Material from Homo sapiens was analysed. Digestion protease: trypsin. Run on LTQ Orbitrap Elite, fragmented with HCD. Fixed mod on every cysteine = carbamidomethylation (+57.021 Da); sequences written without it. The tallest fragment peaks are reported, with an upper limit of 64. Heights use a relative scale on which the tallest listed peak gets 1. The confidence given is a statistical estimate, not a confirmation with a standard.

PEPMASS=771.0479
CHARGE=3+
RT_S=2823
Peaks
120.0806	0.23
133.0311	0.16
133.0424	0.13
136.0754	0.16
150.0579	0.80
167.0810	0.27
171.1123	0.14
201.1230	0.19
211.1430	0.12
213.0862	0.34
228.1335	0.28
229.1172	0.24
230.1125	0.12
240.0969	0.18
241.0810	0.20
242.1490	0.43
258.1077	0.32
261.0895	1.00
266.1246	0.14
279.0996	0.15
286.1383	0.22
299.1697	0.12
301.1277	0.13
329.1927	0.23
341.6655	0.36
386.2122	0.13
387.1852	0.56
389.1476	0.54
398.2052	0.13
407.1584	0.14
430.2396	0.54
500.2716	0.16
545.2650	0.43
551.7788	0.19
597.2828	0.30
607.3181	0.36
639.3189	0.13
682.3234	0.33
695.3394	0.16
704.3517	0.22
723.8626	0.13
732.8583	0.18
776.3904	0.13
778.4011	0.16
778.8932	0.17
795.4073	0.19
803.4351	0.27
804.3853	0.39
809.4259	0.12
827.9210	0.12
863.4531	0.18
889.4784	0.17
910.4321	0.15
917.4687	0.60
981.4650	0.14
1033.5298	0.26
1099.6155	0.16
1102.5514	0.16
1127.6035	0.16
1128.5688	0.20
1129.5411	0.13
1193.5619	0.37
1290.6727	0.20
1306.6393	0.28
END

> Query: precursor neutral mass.
2310.122 Da. Working: subtract the proton mass 1.00728 from the m/z, then multiply by 3.

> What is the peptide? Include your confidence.
LQVEHPVTECITGLDLVQEM
Confidence: 0.99
Not ruled out: none

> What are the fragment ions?
261.0895 -> y2-H2O, 150.0579 -> y1, 387.1852 -> internal-TGLD, 389.1476 -> y3-H2O, 242.1490 -> b2, 1193.5619 -> b10, 607.3181 -> b5, 597.2828 -> b10++, 1306.6393 -> b11, 803.4351 -> b7, 1033.5298 -> b9, 704.3517 -> b12++, 286.1383 -> internal-GLD, 732.8583 -> b13++, 695.3394 -> b12-H2O++, 279.0996 -> y2, 407.1584 -> y3, 133.0424 -> imm. C(cam)